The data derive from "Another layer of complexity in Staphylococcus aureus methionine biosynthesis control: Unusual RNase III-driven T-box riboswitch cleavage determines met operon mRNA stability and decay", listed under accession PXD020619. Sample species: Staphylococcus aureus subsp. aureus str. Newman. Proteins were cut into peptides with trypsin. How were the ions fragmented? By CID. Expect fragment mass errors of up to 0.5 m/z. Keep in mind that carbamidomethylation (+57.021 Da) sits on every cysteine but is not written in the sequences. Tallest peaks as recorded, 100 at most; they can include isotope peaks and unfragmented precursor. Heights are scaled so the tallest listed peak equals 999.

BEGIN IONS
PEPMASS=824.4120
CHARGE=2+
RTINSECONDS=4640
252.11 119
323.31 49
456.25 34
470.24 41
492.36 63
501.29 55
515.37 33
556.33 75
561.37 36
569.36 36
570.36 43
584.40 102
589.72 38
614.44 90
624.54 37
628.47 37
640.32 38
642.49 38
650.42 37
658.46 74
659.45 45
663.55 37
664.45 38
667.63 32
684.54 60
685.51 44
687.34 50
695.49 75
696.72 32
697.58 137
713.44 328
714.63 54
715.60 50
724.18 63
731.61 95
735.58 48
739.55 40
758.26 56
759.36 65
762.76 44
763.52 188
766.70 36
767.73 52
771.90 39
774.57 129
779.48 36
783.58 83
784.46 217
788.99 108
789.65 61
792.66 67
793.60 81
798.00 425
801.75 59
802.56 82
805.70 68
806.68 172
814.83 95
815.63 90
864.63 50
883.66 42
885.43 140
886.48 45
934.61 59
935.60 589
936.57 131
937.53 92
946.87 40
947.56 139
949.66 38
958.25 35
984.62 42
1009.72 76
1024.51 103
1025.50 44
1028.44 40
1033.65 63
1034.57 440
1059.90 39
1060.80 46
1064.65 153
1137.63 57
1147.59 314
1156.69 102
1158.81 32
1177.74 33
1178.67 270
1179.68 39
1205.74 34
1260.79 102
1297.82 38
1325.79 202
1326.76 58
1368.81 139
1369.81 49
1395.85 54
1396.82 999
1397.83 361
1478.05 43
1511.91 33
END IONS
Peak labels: 640.32 -> y5; 697.58 -> y6; 784.46 -> y7; 947.56 -> y8; 1034.57 -> y9; 1147.59 -> y10; 1260.79 -> y11; 501.29 -> b5; 614.44 -> b6; 864.63 -> b8; 1137.63 -> b11
Peptide call: VAGCIISYSGENELK(+8)
Confidence: 0.99
Modifications: a heavy SILAC label on K15
Formula: C64[13C]6H114N16[15N]2O25S
Share of listed intensity explained: 16%
Bond coverage: 8 of 14
Source protein: Uncharacterized protein (NWMN_0910, A0A0H3KC04)
Location: 66-80
Taxon: Staphylococcus aureus